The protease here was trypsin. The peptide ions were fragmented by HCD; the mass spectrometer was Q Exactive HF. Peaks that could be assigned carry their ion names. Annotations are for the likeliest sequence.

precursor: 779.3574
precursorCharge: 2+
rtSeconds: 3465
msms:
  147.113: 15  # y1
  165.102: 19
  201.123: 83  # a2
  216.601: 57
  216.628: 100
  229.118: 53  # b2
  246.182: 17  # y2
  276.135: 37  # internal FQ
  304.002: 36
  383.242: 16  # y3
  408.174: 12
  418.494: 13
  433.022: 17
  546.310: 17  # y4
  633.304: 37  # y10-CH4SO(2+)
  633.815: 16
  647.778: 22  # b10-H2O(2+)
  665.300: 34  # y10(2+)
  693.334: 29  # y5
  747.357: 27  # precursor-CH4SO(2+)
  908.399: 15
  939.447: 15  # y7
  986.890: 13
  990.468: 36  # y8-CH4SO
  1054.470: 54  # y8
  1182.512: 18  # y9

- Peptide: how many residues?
  Residue count: 12.

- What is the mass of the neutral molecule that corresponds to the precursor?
  The neutral mass is 1556.700 Da, from (m/z − 1.00728) × 2.

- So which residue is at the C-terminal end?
  Lysine (K).

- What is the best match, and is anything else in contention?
  DIFQDM[Oxidation]VM[Oxidation]YHVK
Confidence: 99%